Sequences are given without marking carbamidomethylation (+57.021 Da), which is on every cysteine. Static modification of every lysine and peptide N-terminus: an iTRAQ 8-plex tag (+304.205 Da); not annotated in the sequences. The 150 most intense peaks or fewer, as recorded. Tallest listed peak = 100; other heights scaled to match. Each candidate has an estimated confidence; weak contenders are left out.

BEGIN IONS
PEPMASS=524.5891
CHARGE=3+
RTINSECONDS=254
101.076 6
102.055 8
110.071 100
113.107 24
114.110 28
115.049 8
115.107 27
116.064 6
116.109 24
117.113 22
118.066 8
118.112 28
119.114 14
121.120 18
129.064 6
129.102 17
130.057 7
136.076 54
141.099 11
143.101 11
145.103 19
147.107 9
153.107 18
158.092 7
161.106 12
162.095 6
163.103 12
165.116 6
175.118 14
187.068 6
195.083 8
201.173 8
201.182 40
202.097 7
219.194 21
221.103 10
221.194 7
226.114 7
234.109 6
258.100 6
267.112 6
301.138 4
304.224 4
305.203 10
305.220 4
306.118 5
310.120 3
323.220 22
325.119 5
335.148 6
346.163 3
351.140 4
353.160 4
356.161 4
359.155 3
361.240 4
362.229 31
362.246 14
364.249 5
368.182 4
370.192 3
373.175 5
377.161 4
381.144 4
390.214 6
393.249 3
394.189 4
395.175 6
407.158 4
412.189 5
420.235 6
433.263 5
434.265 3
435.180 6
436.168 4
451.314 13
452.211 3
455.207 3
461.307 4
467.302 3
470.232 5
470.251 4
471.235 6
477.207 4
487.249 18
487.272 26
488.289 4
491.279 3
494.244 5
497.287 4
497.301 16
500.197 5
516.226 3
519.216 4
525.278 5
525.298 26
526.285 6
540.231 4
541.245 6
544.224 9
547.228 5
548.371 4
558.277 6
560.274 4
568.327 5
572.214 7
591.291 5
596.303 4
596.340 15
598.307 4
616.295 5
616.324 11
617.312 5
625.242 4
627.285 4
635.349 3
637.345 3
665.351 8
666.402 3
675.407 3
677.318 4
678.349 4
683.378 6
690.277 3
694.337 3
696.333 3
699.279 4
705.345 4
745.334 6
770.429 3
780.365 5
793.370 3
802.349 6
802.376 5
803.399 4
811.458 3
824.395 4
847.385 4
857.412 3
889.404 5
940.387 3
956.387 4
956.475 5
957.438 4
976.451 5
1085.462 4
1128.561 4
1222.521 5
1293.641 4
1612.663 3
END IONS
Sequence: GYASSGEEPQSR (99%)
Chemical formula: C58[13C]7H102N19[15N]O25; Theoretical neutral mass: 1570.7530 Da; Mass error: -4.8 ppm; Stretches of unproven order: Y2-A3, Q10-S11
Assignments:
  102.055 E immonium
  113.107 tag reporter
  114.110 tag reporter
  115.107 tag reporter
  116.109 tag reporter
  117.113 tag reporter
  118.112 tag reporter
  119.114 tag reporter
  121.120 tag reporter
  136.076 Y immonium
  158.092 y1-17
  175.118 y1
  362.229 b1
  373.175 y6^2+
  390.214 y3
  470.232 y4-17
  487.272 y4
  497.301 a2
  596.340 b3
  598.307 y5-18
  616.295 y5
  665.351 b4-18
  683.378 b4
  745.334 y6
  802.376 y7
  889.404 y8
  956.475 b7
  976.451 y9

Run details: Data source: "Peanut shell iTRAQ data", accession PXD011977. Source organism: Arachis hypogaea. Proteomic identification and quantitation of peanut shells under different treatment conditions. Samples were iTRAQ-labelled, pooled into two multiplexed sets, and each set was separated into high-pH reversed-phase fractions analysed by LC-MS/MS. The sample: run type: fraction series; material: shell; extract: high-pH reversed-phase peptide fraction; itraq channels: mixed treatment conditions. Peptides were generated by digestion with trypsin. The instrument was TripleTOF 5600.